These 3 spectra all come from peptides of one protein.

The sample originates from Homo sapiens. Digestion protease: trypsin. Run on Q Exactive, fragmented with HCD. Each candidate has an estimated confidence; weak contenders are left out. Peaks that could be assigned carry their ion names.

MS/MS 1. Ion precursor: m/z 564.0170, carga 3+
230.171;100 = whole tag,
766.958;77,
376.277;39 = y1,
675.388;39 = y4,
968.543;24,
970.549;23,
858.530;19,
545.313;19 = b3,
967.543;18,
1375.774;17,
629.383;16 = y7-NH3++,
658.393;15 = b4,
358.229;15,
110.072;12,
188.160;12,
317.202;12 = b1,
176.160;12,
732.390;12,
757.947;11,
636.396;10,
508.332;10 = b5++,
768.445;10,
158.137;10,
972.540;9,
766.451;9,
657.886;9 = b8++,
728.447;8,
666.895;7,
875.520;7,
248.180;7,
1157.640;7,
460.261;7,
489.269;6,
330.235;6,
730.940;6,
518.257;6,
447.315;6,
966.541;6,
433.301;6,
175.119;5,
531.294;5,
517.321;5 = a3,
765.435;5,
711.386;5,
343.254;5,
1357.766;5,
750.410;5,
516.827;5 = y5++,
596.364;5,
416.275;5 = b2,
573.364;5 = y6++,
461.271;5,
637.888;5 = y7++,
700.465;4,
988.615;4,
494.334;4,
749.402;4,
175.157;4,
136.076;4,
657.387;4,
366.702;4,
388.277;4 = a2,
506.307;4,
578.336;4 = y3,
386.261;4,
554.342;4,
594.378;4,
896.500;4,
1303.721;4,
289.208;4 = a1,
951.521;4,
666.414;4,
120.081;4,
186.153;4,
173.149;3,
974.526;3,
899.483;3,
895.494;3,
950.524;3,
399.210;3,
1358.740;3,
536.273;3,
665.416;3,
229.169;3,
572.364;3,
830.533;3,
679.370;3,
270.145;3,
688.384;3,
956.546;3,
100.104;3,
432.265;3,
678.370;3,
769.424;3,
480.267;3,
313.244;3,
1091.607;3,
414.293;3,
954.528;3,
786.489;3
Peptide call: [+229.1629]-SVEIK[+229.1629]PSDK[+229.1629], probability 99%

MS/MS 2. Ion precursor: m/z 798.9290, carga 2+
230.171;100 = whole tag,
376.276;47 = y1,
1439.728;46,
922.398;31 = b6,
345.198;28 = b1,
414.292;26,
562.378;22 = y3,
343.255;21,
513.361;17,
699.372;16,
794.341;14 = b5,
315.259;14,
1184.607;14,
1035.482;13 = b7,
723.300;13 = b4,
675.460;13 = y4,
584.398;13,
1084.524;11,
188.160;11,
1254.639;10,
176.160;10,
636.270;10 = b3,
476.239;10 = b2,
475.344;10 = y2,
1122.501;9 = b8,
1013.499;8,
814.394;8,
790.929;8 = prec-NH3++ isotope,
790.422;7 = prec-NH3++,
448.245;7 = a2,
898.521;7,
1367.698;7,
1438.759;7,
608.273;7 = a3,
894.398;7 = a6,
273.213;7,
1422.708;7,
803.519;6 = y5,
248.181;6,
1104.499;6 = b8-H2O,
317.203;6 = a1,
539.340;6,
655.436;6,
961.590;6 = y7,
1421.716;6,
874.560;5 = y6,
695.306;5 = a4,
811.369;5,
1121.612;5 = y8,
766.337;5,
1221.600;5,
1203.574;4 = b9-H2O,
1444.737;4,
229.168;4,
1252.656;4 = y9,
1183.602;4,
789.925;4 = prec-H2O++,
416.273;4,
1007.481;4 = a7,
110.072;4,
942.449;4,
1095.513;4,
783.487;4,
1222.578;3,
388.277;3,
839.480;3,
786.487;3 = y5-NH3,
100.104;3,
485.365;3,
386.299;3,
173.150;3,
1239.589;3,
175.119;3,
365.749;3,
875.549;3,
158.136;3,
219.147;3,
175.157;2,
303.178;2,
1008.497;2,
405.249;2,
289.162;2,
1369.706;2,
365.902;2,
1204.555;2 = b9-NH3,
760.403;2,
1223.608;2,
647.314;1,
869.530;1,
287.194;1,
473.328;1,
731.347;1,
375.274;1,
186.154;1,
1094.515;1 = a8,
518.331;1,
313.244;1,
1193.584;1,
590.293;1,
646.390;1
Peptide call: [+229.1629]-DMC[+57.0215]SAQLSVK[+229.1629], probability 99%

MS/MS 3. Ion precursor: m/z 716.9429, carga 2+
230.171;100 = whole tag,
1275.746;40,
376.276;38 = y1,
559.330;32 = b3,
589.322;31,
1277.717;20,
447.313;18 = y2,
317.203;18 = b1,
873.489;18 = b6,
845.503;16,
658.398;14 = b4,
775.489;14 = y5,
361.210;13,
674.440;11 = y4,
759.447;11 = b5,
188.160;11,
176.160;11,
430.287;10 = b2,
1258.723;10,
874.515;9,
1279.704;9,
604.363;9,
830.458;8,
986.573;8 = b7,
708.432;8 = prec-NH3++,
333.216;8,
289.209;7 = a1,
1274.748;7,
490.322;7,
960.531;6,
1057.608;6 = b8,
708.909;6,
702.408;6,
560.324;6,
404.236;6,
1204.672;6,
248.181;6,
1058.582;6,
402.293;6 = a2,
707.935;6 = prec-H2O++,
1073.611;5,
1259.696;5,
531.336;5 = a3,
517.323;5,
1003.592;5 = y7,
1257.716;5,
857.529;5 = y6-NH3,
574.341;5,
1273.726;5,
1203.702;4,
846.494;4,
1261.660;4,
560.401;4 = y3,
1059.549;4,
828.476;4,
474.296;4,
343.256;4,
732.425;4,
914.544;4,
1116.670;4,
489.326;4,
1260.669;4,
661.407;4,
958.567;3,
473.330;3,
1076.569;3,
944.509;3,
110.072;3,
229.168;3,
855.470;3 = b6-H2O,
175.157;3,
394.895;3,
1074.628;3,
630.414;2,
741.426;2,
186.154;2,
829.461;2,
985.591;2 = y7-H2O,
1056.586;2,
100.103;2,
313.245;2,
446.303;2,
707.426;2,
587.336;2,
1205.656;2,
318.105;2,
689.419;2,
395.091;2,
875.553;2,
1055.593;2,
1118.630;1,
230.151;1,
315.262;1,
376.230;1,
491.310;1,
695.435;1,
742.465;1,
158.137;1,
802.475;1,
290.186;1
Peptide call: [+229.1629]-SLEVTNIAK[+229.1629], probability 99%

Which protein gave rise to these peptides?
Titin (TTN, Q8WZ42).